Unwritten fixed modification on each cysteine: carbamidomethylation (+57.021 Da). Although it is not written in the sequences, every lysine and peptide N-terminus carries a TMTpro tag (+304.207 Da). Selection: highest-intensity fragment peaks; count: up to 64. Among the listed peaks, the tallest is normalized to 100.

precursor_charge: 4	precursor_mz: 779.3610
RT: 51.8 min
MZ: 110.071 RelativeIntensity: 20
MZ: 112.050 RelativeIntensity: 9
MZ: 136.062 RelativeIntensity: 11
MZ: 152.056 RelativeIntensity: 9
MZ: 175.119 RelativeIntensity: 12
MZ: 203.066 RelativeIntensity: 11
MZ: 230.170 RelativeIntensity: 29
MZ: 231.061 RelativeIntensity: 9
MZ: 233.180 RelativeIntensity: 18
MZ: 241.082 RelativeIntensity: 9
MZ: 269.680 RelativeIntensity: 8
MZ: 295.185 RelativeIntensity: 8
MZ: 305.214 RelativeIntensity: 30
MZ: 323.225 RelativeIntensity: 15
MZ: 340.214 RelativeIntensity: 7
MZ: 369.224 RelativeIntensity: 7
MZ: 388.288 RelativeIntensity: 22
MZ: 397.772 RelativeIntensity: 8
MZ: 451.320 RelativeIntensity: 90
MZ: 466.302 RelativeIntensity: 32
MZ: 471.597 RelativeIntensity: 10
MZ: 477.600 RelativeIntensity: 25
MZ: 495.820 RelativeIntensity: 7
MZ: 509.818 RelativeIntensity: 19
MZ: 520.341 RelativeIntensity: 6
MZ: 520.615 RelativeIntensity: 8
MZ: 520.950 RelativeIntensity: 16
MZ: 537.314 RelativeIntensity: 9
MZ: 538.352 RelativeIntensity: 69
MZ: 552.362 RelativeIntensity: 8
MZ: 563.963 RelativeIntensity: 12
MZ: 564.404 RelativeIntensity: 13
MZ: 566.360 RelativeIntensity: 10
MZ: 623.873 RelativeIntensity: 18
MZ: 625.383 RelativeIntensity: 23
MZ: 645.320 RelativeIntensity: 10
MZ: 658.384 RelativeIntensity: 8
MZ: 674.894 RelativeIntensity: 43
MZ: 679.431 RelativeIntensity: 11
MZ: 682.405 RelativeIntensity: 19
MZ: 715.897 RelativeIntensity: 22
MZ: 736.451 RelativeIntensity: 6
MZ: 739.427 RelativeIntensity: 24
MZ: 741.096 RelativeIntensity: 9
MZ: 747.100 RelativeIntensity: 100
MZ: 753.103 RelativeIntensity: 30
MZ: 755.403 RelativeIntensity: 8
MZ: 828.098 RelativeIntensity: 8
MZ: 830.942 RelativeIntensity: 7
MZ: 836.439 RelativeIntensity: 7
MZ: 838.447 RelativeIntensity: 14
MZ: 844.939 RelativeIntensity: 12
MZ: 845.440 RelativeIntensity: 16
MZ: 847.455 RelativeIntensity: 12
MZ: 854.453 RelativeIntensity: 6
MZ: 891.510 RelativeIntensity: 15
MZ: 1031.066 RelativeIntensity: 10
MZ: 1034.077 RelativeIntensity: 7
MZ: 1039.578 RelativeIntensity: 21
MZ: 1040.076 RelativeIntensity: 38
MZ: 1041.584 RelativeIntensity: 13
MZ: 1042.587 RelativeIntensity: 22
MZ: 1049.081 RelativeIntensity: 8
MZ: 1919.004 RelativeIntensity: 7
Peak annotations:
451.320,y1 +K
538.352,y2 +S
269.680,y2^2+
625.383,y3 +S
682.405,y4 +G
739.427,y5 +G
854.453,y6 +D
397.772,b2^2+ +GK
466.302,b3^2+ +H
509.818,b4^2+ +S
340.214,b4^3+
566.360,b5^2+ +L
623.873,b6^2+ +D
520.341,y2-H2O
836.439,y6-H2O
658.384,b7-H3PO4^2+
715.897,b8-H3PO4^2+
844.939,b10-H3PO4^2+
110.071,Imm-H
305.214,cleaved tag
845.440,b10-H3PO4^2+ M+1
Putative peptide: GKHSLDS[Phospho]DEEEDDDDGGSSK
Confidence in the match: 99%
Runners-up: none
Chemical formula: C105[13C]21H200N27[15N]6O55P
Calculated monoisotopic mass: 3113.4132 Da
Precursor mass error: +0.6 ppm
Bonds covered: 11 of 19
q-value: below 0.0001
Organism: Homo sapiens

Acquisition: The biological material was derived from Homo sapiens. The enzyme used for digestion was trypsin. Data were collected with HCD fragmentation on Orbitrap Fusion Lumos.